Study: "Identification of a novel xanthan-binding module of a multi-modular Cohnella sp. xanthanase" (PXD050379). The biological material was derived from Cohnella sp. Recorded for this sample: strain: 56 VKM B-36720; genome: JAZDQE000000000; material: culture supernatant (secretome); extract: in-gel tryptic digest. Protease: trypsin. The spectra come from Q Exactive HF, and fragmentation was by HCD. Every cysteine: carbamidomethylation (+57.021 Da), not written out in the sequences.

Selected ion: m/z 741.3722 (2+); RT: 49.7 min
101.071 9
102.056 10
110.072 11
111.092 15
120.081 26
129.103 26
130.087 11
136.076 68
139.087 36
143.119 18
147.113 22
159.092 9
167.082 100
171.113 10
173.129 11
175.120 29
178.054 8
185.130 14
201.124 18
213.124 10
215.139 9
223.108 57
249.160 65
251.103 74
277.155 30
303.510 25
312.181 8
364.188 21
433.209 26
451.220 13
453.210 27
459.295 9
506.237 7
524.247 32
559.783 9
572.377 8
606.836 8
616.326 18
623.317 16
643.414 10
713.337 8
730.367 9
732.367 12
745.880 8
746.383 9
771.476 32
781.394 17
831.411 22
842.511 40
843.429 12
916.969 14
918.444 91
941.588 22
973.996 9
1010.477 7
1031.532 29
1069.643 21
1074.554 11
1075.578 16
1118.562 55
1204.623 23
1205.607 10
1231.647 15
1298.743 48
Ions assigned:
  918.444 y7
  251.103 b2
  136.076 immonium Y
  223.108 a2
  1118.562 y9
  175.120 y1
  1031.532 y8
  433.209 b4-H2O
  831.411 y6
  364.188 b3
  616.326 y10²⁺
  1231.647 y10
  451.220 b4
  732.367 p-H2O²⁺
  110.072 immonium H
  559.783 y9²⁺
  730.367 y5
  159.092 immonium W
  713.337 y5-NH3
  312.181 y2
Rank 1: SYLSLSTW[+31.9898]SLHR, probable, 85%
Formula: C66H100N18O21 | Calculated mass: 1480.7310 Da | Error: -0.8 ppm | Matched intensity: 40% | From protein: TIM barrel protein (KB449_17765, A0ABT6TJ21) | Observed mass: 1480.730 Da